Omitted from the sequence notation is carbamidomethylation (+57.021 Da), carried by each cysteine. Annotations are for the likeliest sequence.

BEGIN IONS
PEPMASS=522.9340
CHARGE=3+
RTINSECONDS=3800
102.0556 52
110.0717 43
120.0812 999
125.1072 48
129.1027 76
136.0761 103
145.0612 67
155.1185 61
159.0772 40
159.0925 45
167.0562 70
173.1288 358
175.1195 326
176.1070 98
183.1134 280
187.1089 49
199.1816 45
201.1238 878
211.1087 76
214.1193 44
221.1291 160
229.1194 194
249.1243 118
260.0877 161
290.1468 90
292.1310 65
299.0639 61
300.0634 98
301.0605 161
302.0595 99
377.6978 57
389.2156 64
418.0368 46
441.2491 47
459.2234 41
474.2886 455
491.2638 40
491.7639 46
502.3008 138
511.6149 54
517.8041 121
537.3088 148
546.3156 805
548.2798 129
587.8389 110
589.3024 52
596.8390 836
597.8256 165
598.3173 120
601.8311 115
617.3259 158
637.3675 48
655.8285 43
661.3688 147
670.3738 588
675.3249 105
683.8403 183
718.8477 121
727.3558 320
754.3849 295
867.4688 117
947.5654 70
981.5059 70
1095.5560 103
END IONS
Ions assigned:
110.0717	imm H
173.1288	a2
175.1195	y1
183.1134	b2-H2O
201.1238	b2
260.0877	int(SGD)
290.1468	y2
377.6978	y6++
389.2156	y3
441.2491	int(VNNL)
491.2638	y8++
491.7639	y8++ 13C
502.3008	y4
548.2798	y9++
589.3024	y10-NH3++
617.3259	y5
675.3249	y12-NH3++
683.8403	y12++
718.8477	y13-NH3++
727.3558	y13++
754.3849	y6
867.4688	y7
981.5059	y8
1095.5560	y9
Plausible peptides:
#1 LSGDVNNLHDLVDR - 99%
Modifications: none; Calculated monoisotopic mass: 1565.7798 Da; Bond coverage: 11 of 13; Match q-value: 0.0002; Measured neutral mass: 1565.780 Da; Order not shown by the fragments: G3-V5

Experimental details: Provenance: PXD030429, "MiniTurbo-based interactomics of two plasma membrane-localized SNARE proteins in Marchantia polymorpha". The sample material stems from Marchantia polymorpha. Streptavidin or Myc-Trap pulldown, on-bead trypsin digestion, stage-tip desalting; nanoLC C18 (EASY-nLC) coupled to Q Exactive (Plus), DDA Top10/Top15 HCD. Cleavage enzyme: trypsin. Data were collected with HCD fragmentation on Q Exactive.